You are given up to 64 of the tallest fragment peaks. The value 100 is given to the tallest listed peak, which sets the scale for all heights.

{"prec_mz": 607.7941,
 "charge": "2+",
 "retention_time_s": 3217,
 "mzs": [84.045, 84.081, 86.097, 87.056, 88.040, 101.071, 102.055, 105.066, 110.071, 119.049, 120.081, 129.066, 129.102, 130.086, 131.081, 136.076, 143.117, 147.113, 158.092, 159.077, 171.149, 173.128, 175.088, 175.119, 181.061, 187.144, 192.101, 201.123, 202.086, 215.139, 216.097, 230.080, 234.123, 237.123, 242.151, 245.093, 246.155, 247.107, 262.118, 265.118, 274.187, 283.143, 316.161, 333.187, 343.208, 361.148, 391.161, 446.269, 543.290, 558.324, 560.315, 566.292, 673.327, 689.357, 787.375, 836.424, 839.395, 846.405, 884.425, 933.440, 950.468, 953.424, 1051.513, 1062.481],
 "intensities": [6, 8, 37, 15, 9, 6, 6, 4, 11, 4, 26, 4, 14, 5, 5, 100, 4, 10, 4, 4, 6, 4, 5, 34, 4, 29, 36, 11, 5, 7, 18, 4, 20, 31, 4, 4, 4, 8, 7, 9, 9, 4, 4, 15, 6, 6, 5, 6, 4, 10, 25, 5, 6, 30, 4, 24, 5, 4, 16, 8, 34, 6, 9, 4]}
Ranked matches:
  YTNFENISAR, probability 0.99
PTMs: none
Formula: C53H79N15O18
Cleavages seen: 9 of 9
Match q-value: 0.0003
Peak assignments:
* 84.045 = E-H2O immonium
* 86.097 = L/I immonium
* 87.056 = N immonium
* 102.055 = E immonium
* 120.081 = F immonium
* 131.081 = int SA-CO
* 136.076 = Y immonium
* 158.092 = y1-NH3+
* 159.077 = int SA
* 173.128 = int IS-CO
* 175.119 = y1+
* 201.123 = int IS
* 216.097 = int TN
* 234.123 = int NF-CO
* 237.123 = a2+
* 246.155 = y2+
* 247.107 = b2-H2O+
* 262.118 = int NF
* 265.118 = b2+
* 316.161 = y3-NH3+
* 333.187 = y3+
* 361.148 = b3-H2O+
* 391.161 = int NFE
* 446.269 = y4+
* 543.290 = y5-NH3+
* 560.315 = y5+
* 689.357 = y6+
* 836.424 = y7+
* 933.440 = y8-NH3+
* 950.468 = y8+
* 1051.513 = y9+

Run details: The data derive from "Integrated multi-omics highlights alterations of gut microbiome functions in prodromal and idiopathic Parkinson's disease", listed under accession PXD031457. Experimental condition: organism: human gut metagenome; material: feces. The proteins were cleaved with trypsin. The data come from Q Exactive HF.